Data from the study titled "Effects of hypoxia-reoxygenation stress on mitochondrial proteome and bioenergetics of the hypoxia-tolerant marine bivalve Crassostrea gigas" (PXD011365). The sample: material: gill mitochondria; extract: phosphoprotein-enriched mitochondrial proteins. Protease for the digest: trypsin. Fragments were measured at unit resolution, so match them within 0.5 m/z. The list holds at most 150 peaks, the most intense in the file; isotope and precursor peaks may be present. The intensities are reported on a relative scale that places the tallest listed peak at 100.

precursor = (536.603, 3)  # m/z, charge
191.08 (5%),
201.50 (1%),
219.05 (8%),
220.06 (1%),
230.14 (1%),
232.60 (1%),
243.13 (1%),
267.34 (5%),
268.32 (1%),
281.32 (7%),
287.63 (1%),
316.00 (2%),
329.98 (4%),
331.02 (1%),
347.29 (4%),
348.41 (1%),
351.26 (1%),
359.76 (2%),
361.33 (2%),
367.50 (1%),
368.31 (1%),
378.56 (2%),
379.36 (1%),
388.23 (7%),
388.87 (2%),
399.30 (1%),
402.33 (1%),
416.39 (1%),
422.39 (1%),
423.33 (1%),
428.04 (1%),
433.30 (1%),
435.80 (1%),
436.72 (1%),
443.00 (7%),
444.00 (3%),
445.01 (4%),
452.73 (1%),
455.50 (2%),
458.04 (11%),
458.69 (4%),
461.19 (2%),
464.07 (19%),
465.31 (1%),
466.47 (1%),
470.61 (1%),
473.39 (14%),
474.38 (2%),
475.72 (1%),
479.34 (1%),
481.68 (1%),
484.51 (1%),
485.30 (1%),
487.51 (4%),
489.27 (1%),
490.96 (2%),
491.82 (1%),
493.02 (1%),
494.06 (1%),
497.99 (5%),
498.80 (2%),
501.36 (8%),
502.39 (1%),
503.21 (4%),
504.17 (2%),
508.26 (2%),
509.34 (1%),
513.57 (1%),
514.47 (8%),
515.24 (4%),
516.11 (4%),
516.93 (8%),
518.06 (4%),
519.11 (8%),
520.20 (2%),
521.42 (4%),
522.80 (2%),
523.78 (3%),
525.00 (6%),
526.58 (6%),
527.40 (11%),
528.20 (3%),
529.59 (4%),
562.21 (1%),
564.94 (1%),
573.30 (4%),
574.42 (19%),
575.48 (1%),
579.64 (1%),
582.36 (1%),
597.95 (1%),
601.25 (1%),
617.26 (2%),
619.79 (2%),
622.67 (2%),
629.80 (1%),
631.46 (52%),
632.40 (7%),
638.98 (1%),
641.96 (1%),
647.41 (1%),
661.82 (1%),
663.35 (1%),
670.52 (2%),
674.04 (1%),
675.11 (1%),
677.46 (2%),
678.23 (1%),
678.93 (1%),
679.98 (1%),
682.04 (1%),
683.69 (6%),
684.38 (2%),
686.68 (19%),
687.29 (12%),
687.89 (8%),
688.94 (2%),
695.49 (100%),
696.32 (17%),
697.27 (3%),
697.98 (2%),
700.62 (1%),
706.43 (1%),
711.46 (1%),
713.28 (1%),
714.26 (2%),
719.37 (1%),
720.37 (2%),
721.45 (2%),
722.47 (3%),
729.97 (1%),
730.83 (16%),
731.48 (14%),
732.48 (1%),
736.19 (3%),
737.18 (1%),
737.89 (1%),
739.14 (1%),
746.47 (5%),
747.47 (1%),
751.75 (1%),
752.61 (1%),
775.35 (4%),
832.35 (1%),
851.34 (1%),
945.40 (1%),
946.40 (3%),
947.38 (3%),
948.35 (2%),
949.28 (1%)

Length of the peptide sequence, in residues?
It contains 15 residues.

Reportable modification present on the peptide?
No, there is none to report.

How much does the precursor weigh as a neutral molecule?
It comes to 1606.787 Da, via (m/z − 1.00728) × 3.

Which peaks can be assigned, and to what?
191.08 a2
219.05 b2
388.23 y7²⁺
458.04 y13-H2O³⁺
464.07 y13³⁺ or y9-H2O²⁺
473.39 y9²⁺
574.42 y11²⁺
631.46 y12²⁺ or y5
686.68 y13-H2O²⁺ or y13-NH3²⁺
695.49 y13²⁺
730.83 y14²⁺
775.35 y7

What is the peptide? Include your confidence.
FAQNAMGIGSNDKVR (99%)

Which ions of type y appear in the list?
y7, y9, y11, y13 and y14.

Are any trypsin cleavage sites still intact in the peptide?
After K13; 1 in total.